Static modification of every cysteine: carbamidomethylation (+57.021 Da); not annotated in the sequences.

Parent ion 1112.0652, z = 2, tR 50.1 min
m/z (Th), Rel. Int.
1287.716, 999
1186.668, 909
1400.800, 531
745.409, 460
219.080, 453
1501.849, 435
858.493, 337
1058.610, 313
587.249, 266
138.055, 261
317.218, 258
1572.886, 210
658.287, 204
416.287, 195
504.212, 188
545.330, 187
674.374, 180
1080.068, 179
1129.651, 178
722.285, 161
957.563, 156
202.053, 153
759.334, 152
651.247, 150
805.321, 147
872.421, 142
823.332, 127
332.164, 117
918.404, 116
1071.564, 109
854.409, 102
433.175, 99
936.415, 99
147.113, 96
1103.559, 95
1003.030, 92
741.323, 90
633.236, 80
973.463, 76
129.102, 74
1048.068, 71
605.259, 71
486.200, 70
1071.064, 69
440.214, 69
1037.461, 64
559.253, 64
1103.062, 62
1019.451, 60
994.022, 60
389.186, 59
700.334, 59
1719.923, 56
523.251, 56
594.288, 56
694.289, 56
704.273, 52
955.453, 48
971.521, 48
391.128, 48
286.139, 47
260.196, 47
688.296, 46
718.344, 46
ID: AM[+15.9949]LGDM[+15.9949]ATLTGATVIAEEVGLK
P(correct): 99%
Not ruled out: none
Mods: oxidation on M2 and oxidation on M6
Formula: C94H163N23O34S2
Bond coverage: 20 of 21
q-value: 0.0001
Ion assignments:
mz,ion
129.102,y1-18
147.113,y1
219.080,b2
260.196,y2
286.139,int. LGD
317.218,y3
332.164,b3
389.186,b4
391.128,int. GDM[+15.9949]A
416.287,y4
433.175,int. M[+15.9949]LGD
440.214,b5-64
486.200,b5-18
504.212,b5
545.330,y5
587.249,b6-64
633.236,b6-18
651.247,b6
658.287,b7-64
674.374,y6
694.289,a7
704.273,b7-18
722.285,b7
745.409,y7
759.334,b8-64
805.321,b8-18
823.332,b8
858.493,y8
872.421,b9-64
918.404,b9-18
936.415,b9
957.563,y9
973.463,b10-64
994.022,y20-18^2+
1003.030,y20^2+
1019.451,b10-18
1037.461,b10
1058.610,y10
1080.068,precursor-64^2+
1103.062,precursor-18^2+
1103.559,precursor-17^2+
1129.651,y11
1186.668,y12
1287.716,y13
1400.800,y14
1501.849,y15
1572.886,y16
1719.923,y17

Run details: Proteins were proteolysed with trypsin. Acquired on Orbitrap Exploris 480 with HCD.